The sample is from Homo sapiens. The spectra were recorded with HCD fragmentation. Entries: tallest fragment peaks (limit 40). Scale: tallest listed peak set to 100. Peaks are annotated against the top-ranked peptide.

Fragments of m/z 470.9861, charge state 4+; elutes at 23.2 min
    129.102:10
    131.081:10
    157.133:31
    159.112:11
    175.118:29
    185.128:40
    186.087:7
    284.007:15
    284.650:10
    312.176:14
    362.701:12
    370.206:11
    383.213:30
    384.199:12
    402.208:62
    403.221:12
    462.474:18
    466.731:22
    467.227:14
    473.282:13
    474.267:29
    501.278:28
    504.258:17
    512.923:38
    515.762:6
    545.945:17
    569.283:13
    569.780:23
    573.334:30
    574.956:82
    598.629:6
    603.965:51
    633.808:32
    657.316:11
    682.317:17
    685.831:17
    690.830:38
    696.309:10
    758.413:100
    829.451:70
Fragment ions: 175.118 [y1], 284.650 [y5^2], 312.176 [y2], 383.213 [y3], 384.199 [b4-H2O], 402.208 [b4], 466.731 [parent-NH3^4], 473.282 [a5], 501.278 [b5], 504.258 [y9^2], 515.762 [b9^2], 569.780 [y10^2], 633.808 [y11^2], 657.316 [b12^2], 682.317 [y12-NH3^2], 685.831 [b13^2], 690.830 [y12^2]
Match: RASSVNQMRPGEGQAHR
P(correct): 0.99
Modifications: none; Elemental formula: C74H125N31O25S; Precursor mass error: -1.6 ppm; Matched intensity: 38%; Organism: Homo sapiens